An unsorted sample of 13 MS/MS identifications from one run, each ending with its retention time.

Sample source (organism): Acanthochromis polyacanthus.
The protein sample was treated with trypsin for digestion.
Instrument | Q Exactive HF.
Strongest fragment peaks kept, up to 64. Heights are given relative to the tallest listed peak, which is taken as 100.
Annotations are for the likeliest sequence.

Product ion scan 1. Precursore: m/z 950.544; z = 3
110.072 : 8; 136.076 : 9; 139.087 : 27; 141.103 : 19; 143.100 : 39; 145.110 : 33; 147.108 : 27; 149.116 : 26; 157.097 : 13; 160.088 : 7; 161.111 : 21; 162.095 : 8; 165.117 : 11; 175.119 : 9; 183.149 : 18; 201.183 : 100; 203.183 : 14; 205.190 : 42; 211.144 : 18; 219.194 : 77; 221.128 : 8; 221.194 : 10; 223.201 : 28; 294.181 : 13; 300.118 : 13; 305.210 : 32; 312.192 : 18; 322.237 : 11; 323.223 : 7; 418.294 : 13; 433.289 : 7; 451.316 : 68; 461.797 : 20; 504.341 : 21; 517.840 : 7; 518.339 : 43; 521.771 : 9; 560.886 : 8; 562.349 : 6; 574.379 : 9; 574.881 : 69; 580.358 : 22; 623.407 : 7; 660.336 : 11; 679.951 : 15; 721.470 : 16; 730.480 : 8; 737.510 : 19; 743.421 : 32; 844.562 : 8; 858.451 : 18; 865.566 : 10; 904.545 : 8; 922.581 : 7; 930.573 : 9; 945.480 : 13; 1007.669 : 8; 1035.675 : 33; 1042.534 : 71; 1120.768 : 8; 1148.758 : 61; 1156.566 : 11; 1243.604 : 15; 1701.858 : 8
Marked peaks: 451.316 [y1] | 580.358 [y2] | 743.421 [y3] | 858.451 [y4] | 945.480 [y5] | 1042.534 [y6] | 521.771 [y6^2] | 1156.566 [y7] | 1243.604 [y8] | 1701.858 [y12] | 737.510 [b1] | 865.566 [b2] | 433.289 [b2^2] | 922.581 [b3] | 461.797 [b3^2] | 1035.675 [b4] | 518.339 [b4^2] | 1148.758 [b5] | 574.881 [b5^2] | 623.407 [b6^2] | 679.951 [b7^2] | 730.480 [b8^2] | 904.545 [b11^2] | 562.349 [y2-H2O] | 721.470 [b8-H2O^2] | 1120.768 [a5] | 183.149 [int. LP-CO] | 211.144 [int. LP] | 294.181 [int. PLT-H2O] | 300.118 [int. PSD] | 312.192 [int. PLT] | 660.336 [int. PLTFSN] | 136.076 [immonium Y] | 305.210 [whole tag]
Leading candidate: (itraq8)-K(itraq8)QGLLPLTFSNPSDYEK(itraq8) [99%]
RT (min): 28.6

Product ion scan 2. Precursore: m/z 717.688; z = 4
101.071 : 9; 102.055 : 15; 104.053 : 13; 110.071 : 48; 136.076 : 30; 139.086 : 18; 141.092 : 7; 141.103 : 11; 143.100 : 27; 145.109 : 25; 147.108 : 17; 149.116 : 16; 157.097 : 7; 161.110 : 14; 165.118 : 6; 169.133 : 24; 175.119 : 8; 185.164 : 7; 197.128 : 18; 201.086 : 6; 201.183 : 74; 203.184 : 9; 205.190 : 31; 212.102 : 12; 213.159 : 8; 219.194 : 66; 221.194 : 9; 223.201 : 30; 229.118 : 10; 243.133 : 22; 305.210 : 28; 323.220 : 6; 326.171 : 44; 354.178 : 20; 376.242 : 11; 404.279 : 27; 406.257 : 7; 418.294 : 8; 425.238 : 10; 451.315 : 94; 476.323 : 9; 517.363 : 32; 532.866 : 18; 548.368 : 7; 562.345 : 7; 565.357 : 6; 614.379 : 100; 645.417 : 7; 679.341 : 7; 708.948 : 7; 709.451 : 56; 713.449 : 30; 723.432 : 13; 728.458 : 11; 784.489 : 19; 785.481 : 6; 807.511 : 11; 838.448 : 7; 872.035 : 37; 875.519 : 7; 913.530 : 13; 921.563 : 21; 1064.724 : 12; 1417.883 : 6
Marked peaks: 451.315 [y1] | 614.379 [y2] | 713.449 [y3] | 784.489 [y4] | 913.530 [y5] | 406.257 [b1] | 476.323 [b3^2] | 1064.724 [b4] | 532.866 [b4^2] | 645.417 [b7^2] | 1417.883 [b8] | 709.451 [b8^2] | 807.511 [b10^2] | 872.035 [b11^2] | 921.563 [b12^2] | 326.171 [int. PVE] | 354.178 [int. PGAQ] | 425.238 [int. PVEV] | 101.071 [immonium Q] | 102.055 [immonium E] | 136.076 [immonium Y] | 305.210 [whole tag]
Leading candidate: (itraq8)-TLK(itraq8)LPGAQPVEVLEAVYK(itraq8) [99%]
RT (min): 33.5

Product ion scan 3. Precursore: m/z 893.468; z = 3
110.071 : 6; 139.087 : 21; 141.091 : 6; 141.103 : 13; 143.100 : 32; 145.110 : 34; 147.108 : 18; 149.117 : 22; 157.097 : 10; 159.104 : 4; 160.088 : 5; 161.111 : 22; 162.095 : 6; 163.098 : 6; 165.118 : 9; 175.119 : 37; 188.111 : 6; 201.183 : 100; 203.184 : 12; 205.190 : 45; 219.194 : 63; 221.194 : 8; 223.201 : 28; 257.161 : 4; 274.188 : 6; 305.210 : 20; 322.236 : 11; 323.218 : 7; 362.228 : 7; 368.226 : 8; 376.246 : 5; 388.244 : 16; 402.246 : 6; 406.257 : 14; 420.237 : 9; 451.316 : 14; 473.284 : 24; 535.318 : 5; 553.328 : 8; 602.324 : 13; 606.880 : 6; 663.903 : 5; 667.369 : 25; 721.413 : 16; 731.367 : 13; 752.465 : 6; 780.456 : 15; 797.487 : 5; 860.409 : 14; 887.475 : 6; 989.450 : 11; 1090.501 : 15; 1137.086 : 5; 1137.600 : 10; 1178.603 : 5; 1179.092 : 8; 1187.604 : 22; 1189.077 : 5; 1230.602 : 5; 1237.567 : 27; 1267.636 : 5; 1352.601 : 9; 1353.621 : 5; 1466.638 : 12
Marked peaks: 175.119 [y1] | 274.188 [y2] | 402.246 [y3] | 473.284 [y4] | 602.324 [y5] | 731.367 [y6] | 860.409 [y7] | 989.450 [y8] | 1090.501 [y9] | 1237.567 [y10] | 1352.601 [y11] | 1466.638 [y12] | 406.257 [b1] | 553.328 [b2] | 667.369 [b3] | 780.456 [b4] | 606.880 [b5^2] | 663.903 [b6^2] | 721.413 [b7^2] | 257.161 [y2-NH3] | 535.318 [b2-H2O] | 752.465 [a4] | 305.210 [whole tag]
Leading candidate: (itraq8)-TFNIK(itraq8)NDFTEEEEAQVR [99%]
RT (min): 26.2

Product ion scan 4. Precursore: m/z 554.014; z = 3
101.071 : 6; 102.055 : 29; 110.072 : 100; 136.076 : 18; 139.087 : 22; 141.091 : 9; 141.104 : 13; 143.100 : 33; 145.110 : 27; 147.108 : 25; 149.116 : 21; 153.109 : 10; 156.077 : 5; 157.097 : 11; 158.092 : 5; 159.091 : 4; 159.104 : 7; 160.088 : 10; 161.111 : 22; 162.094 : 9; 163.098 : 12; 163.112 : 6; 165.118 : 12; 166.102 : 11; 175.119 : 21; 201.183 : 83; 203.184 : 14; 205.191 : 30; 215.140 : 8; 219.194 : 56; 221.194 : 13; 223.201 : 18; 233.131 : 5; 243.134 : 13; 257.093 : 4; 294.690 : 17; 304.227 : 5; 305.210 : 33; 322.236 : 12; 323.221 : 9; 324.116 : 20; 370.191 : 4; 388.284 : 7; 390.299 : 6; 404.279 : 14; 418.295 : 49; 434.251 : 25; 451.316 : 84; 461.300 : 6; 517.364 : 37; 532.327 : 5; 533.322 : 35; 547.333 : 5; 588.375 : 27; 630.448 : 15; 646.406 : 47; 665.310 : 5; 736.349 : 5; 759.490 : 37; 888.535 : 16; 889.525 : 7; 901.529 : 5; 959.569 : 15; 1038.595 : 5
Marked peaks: 451.316 [y1] | 588.375 [y2] | 294.690 [y2^2] | 901.529 [y5] | 434.251 [b1] | 533.322 [b2] | 646.406 [b3] | 759.490 [b4] | 888.535 [b5] | 959.569 [b6] | 102.055 [immonium E] | 110.072 [immonium H] | 305.210 [whole tag]
Leading candidate: (itraq8)-EVLIEALHK(itraq8) [99%]
RT (min): 26.2

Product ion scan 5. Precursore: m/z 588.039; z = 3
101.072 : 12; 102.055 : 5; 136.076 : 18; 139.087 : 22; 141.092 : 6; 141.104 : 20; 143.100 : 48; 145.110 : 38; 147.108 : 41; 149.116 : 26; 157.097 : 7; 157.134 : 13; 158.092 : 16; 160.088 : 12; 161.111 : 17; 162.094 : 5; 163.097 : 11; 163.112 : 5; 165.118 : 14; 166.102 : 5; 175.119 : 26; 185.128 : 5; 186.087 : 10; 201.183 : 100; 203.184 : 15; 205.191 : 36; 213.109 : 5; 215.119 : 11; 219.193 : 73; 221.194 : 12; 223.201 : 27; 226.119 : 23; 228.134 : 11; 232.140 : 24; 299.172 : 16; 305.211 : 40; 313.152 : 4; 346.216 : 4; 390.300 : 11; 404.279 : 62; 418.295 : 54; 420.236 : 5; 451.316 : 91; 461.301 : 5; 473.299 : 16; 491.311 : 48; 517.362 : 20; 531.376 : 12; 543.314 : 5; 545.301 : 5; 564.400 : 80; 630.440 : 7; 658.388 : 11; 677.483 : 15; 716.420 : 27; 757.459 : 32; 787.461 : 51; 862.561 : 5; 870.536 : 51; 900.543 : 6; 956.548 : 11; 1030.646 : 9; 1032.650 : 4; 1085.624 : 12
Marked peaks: 451.316 [y1] | 564.400 [y2] | 677.483 [y3] | 862.561 [y5] | 404.279 [b1] | 491.311 [b2] | 716.420 [b4] | 787.461 [b5] | 900.543 [b6] | 1085.624 [b8] | 473.299 [b2-H2O] | 299.172 [int. ALN] | 313.152 [int. SPQ] | 101.072 [immonium Q] | 305.211 [whole tag]
Leading candidate: (itraq8)-VSPQALNAIIK(itraq8) [99%]
RT (min): 28.6

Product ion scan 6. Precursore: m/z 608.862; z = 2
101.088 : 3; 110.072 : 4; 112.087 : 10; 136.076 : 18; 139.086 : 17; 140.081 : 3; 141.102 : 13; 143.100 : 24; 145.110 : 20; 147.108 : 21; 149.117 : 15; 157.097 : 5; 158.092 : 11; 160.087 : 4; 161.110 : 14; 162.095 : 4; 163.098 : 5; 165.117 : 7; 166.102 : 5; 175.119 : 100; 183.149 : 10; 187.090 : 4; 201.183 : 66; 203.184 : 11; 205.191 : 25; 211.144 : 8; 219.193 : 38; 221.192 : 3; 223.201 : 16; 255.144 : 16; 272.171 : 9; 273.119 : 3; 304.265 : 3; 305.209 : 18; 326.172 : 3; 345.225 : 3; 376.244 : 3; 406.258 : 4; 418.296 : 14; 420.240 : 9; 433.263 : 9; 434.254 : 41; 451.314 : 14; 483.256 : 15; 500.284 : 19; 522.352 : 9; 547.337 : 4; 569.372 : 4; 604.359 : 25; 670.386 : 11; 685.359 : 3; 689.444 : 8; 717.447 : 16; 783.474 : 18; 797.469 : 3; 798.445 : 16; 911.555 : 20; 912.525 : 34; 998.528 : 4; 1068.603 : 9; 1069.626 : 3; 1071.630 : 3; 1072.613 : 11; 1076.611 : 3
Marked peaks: 175.119 [y1] | 500.284 [y4] | 670.386 [y6] | 783.474 [y7] | 434.254 [b1] | 547.337 [b2] | 604.359 [b3] | 717.447 [b4] | 158.092 [y1-NH3] | 273.119 [y2-NH3] | 483.256 [y4-NH3] | 406.258 [a1] | 689.444 [a4] | 326.172 [int. PID] | 112.087 [immonium R-NH3]
Leading candidate: (itraq8)-ELGIPIDR [99%]
RT (min): 23.8

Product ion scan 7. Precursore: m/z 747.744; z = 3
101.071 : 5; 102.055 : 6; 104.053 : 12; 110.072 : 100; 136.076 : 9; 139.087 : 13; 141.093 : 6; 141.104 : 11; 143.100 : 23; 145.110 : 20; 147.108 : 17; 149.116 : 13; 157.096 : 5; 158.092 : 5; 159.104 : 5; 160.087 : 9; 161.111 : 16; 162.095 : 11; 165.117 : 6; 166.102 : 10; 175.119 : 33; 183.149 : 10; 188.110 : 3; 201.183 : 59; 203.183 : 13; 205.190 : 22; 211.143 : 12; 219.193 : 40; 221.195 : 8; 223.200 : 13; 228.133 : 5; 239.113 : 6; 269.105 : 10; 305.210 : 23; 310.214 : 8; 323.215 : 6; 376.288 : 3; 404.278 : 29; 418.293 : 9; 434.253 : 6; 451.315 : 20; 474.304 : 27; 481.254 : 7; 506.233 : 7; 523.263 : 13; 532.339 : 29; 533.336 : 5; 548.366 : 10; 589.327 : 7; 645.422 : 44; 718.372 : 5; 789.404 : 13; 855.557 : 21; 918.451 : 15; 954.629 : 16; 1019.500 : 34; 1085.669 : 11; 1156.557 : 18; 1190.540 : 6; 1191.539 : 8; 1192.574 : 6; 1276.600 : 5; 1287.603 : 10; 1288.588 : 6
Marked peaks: 175.119 [y1] | 474.304 [y4] | 589.327 [y5] | 718.372 [y6] | 789.404 [y7] | 918.451 [y8] | 1019.500 [y9] | 1156.557 [y10] | 1287.603 [y11] | 404.278 [b1] | 532.339 [b2] | 645.422 [b3] | 855.557 [b5] | 954.629 [b6] | 1085.669 [b7] | 158.092 [y1-NH3] | 376.288 [a1] | 183.149 [int. LP-CO] | 211.143 [int. LP] | 239.113 [int. HT] | 269.105 [int. MH] | 310.214 [int. PLV] | 101.071 [immonium Q] | 102.055 [immonium E] | 104.053 [immonium M] | 110.072 [immonium H] | 305.210 [whole tag]
Leading candidate: (itraq8)-VQLPLVMHTEAEDVSLR [99%]
RT (min): 30.6

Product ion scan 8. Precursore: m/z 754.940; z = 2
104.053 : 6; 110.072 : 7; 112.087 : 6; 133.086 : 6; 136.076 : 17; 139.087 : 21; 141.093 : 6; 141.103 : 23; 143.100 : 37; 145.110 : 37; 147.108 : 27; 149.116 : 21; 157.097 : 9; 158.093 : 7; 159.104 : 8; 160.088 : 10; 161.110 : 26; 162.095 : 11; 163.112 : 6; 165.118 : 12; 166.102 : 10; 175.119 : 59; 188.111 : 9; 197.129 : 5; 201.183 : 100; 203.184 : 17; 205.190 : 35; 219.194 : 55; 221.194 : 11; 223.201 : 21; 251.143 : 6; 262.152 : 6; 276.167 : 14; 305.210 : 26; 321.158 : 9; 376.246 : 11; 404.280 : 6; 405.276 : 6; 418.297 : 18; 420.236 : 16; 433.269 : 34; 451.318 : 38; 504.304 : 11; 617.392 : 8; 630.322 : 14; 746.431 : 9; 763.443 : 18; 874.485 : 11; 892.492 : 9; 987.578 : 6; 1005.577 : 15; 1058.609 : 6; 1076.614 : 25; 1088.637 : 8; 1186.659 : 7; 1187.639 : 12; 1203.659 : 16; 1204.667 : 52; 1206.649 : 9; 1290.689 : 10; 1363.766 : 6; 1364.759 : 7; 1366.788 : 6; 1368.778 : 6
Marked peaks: 175.119 [y1] | 763.443 [y7] | 892.492 [y8] | 1005.577 [y9] | 1076.614 [y10] | 433.269 [b1] | 504.304 [b2] | 617.392 [b3] | 746.431 [b4] | 874.485 [b6] | 987.578 [b7] | 1058.609 [b8] | 158.093 [y1-NH3] | 321.158 [y2-NH3] | 405.276 [a1] | 112.087 [immonium R-NH3] | 136.076 [immonium Y] | 305.210 [whole tag]
Leading candidate: (itraq8)-QALEGALALYR [99%]
RT (min): 30.0

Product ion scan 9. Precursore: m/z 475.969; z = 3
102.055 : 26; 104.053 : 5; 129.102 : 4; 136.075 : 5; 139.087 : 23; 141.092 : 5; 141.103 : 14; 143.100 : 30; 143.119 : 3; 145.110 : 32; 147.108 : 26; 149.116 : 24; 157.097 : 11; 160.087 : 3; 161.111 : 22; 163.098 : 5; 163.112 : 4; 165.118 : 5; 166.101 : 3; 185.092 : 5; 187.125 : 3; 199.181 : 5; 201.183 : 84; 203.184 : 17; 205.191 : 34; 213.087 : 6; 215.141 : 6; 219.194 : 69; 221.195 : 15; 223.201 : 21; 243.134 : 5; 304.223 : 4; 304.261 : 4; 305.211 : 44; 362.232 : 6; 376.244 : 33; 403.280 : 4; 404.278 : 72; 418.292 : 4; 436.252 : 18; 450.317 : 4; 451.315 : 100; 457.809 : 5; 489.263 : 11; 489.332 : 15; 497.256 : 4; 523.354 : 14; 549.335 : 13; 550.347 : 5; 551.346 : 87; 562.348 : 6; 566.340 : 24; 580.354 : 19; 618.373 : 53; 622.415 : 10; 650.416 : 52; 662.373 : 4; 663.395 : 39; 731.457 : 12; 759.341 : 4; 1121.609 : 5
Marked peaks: 451.315 [y1] | 566.340 [y2] | 663.395 [y3] | 404.278 [b1] | 551.346 [b2] | 650.416 [b3] | 523.354 [a2] | 622.415 [a3] | 305.211 [whole tag]
Leading candidate: (itraq8)-VFVLPDK(itraq8) [99%]
RT (min): 27.8

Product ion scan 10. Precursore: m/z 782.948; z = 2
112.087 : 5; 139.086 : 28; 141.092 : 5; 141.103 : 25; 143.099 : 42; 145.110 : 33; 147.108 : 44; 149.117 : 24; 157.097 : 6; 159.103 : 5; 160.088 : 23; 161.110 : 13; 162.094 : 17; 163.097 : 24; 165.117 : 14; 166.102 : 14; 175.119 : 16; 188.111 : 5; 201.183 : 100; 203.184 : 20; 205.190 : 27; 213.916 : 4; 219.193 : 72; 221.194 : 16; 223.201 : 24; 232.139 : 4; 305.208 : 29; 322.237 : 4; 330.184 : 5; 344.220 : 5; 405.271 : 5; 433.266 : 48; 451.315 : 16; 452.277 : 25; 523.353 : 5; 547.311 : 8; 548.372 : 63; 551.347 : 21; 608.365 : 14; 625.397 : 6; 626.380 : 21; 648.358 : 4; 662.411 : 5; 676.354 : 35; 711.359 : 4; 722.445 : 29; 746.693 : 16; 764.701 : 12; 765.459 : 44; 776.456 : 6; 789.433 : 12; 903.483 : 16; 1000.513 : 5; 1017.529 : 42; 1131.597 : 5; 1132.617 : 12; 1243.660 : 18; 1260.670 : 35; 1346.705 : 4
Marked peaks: 451.315 [y1] | 548.372 [y2] | 662.411 [y3] | 776.456 [y4] | 1132.617 [y7] | 433.266 [b1] | 547.311 [b2] | 676.354 [b3] | 789.433 [b4] | 903.483 [b5] | 1017.529 [b6] | 1000.513 [b6-NH3] | 405.271 [a1] | 648.358 [a3]
Leading candidate: (itraq8)-QNEINNPK(itraq8) [99%]
RT (min): 11.8

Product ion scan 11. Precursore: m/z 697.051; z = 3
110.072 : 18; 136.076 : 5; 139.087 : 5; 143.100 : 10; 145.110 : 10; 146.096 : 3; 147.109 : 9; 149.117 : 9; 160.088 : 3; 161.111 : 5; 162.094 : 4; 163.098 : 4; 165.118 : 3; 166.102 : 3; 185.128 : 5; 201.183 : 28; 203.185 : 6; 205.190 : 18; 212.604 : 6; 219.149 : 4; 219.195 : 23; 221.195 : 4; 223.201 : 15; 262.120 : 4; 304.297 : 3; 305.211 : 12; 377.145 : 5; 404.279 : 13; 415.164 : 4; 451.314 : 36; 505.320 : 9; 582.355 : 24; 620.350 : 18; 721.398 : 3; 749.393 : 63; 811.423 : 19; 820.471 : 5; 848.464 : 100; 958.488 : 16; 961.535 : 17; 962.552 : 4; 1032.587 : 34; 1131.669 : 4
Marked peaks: 451.314 [y1] | 582.355 [y2] | 811.423 [y4] | 958.488 [y5] | 404.279 [b1] | 505.320 [b2] | 620.350 [b3] | 749.393 [b4] | 848.464 [b5] | 961.535 [b6] | 1032.587 [b7] | 1131.669 [b8] | 721.398 [a4] | 820.471 [a5] | 185.128 [int. IA] | 377.145 [int. FND] | 305.211 [whole tag]
Leading candidate: (itraq8)-VTDEVIAVFNDMK(itraq8) [99%]
RT (min): 40.0

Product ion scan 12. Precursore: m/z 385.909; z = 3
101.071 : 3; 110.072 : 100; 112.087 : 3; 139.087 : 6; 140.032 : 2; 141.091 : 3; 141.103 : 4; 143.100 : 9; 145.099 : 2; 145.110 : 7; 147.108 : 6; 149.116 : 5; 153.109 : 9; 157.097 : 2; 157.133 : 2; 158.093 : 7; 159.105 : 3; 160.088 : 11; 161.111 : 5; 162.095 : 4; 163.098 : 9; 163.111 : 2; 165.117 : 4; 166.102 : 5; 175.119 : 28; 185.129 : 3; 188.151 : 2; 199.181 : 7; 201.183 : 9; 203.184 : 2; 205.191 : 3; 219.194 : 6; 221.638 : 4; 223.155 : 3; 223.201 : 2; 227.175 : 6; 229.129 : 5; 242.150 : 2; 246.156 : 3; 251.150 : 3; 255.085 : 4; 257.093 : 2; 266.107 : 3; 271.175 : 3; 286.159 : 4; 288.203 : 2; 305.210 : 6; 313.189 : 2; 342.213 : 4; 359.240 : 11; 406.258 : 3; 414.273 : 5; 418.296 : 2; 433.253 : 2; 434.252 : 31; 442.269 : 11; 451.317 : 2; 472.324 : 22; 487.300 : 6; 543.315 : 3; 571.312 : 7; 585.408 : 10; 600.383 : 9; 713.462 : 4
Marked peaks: 175.119 [y1] | 246.156 [y2] | 359.240 [y3] | 472.324 [y4] | 585.408 [y5] | 434.252 [b1] | 571.312 [b2] | 286.159 [b2^2] | 158.093 [y1-NH3] | 229.129 [y2-NH3] | 342.213 [y3-NH3] | 406.258 [a1] | 543.315 [a2] | 157.133 [int. LA-CO] | 185.129 [int. LA] | 199.181 [int. LL-CO] | 223.155 [int. HL-CO] | 227.175 [int. LL] | 251.150 [int. HL] | 110.072 [immonium H] | 112.087 [immonium R-NH3] | 305.210 [whole tag]
Leading candidate: (itraq8)-EHLLLAR [99%]
RT (min): 16.1

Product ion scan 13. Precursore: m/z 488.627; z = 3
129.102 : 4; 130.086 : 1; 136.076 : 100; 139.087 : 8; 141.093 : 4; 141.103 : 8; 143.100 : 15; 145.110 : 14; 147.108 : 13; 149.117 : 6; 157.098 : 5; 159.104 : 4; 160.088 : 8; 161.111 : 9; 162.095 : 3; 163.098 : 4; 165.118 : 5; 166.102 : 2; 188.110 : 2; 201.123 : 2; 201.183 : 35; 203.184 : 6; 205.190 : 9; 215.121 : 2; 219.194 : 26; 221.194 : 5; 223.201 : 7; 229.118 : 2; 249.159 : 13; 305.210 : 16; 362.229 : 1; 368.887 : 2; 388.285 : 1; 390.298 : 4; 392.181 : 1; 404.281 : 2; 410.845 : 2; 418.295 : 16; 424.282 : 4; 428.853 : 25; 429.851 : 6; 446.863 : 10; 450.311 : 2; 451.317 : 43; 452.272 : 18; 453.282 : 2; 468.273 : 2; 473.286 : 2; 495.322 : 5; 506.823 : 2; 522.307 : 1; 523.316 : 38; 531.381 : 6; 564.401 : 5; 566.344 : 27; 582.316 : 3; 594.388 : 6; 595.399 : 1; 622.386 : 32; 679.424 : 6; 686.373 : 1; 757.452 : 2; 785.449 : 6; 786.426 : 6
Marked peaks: 451.317 [y1] | 566.344 [y2] | 679.424 [y3] | 452.272 [b1] | 523.316 [b2] | 622.386 [b3] | 785.449 [b4] | 424.282 [a1] | 495.322 [a2] | 594.388 [a3] | 757.452 [a4] | 201.123 [int. ID-CO] | 229.118 [int. ID] | 392.181 [int. YID] | 136.076 [immonium Y] | 305.210 [whole tag]
Leading candidate: (itraq8)-FAVYIDK(itraq8) [99%]
RT (min): 28.0